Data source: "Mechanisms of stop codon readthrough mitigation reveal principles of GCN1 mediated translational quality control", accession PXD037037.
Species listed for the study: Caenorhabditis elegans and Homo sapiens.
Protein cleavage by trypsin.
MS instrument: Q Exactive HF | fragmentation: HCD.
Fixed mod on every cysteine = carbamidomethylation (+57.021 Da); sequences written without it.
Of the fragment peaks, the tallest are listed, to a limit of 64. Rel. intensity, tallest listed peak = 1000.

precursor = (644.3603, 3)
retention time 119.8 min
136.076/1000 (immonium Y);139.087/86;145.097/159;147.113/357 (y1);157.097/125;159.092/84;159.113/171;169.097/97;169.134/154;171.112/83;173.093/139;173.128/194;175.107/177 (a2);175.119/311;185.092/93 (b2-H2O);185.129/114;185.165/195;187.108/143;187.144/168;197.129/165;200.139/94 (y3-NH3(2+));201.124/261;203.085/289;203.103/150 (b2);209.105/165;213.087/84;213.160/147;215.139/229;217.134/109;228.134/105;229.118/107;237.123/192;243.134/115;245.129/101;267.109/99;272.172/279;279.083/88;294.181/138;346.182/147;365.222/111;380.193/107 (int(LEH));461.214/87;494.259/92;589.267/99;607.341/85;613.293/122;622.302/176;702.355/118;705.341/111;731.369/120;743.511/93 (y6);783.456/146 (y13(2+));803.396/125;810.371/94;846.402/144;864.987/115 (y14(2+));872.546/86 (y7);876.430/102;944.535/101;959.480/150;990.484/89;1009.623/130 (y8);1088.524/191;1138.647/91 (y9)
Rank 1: TTYSLNLEHELITLRK (highly likely)
Theoretical neutral mass: 1930.0524 Da
Precursor error: +3.5 ppm
Cleavages seen: 7 of 15
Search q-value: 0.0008
Source protein: Allophagy receptor allo-1 (allo-1, Q9U389)
Residues: 311-326
Protein's organism: Caenorhabditis elegans
Order not fixed by the main ion series: S4-L7, L11-R15
Likely also present: SVYAHFPINVTLQDGNR (3+, m/z 644.33): 175.119 = y1; 187.108 = b2; 346.182 = y3; 461.214 = y4; 589.267 = y5; 702.355 = y6; 705.341 = b6